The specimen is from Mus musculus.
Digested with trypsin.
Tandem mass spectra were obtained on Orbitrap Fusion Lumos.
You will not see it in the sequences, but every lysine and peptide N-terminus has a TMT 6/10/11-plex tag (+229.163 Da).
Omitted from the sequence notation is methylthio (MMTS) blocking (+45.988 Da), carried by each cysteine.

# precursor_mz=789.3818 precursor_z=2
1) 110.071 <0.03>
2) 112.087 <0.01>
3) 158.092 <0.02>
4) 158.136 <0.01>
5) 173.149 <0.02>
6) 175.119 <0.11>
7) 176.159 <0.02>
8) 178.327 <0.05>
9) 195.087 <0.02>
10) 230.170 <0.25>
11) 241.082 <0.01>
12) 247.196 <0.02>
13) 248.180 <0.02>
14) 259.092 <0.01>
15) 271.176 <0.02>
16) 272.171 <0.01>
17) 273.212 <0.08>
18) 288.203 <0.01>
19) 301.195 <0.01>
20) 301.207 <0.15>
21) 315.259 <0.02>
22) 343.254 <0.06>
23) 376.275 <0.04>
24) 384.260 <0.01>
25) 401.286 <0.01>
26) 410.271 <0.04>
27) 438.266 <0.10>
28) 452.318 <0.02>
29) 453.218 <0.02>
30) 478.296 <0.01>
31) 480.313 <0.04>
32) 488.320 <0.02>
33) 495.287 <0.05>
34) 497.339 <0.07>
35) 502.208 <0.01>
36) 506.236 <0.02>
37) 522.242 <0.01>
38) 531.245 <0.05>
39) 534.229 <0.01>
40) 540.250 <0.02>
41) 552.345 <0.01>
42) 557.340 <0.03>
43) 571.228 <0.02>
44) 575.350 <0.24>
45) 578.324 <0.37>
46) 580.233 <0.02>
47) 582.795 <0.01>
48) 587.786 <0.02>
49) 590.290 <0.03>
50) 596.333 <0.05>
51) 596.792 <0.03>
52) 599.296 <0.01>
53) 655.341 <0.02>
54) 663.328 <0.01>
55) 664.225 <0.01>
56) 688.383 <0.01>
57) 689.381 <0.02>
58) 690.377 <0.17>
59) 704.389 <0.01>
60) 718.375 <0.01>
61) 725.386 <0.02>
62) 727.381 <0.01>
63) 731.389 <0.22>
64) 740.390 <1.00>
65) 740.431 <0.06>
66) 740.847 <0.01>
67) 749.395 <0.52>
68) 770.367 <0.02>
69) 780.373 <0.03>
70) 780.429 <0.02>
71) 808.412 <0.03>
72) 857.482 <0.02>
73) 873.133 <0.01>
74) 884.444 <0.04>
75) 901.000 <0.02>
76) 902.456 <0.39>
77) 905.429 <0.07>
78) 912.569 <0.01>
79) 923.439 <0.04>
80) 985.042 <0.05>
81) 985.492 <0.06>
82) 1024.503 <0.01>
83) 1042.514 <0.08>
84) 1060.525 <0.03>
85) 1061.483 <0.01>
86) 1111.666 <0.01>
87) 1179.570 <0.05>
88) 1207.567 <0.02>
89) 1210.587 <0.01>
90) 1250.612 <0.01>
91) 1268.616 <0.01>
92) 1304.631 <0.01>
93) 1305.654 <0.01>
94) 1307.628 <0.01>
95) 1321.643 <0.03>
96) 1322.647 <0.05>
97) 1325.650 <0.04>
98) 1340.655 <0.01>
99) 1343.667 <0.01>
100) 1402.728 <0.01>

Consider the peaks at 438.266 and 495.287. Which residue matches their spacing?
Observed difference: 57.021. Matching residue: glycine (G). Residue mass: 57.021.

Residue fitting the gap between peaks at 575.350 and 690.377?
The spacing comes out at 115.027. That corresponds to aspartate (D), residue mass 115.027.

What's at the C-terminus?
Arginine (R).

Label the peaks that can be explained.
110.071 immonium H, 112.087 immonium R-NH3, 158.092 y1-NH3+, 175.119 y1+, 195.087 int. HG, 230.170 cleaved tag, 271.176 y2-NH3+, 273.212 a1+, 288.203 y2+, 301.207 b1+, 384.260 y3-NH3+, 401.286 y3+, 410.271 a2+, 438.266 b2+, 453.218 b7-H3PO4++, 488.320 y4+, 495.287 b3+, 502.208 b7++, 540.250 b9-H3PO4++, 557.340 y5-H2O+, 575.350 y5+, 578.324 b4-H3PO4+, 580.233 b9-H2O++, 590.290 y11-H3PO4++, 596.792 b10-H3PO4++, 690.377 y6+, 740.390 prec-H3PO4++, 780.373 prec-H2O++, 884.444 y8-H2O+, 902.456 y8+, 905.429 b7-H3PO4+, 985.492 y9-H3PO4+, 1042.514 y10-H3PO4+, 1179.570 y11-H3PO4+, 1305.654 b11-H3PO4+

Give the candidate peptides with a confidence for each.
AHGT[Phospho]PDDSSLLR
Conf.: 0.99

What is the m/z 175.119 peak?
m/z 175.119, ion y1+, the last residue (R), charge 1+.

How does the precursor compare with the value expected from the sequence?
m/z calculated: 789.3797. Resulting error: +2.6 ppm.

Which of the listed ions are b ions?
b1, b2, b3 and b7.

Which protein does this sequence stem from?
Myomegalin (Pde4dip, Q80YT7), residues 1290 to 1301.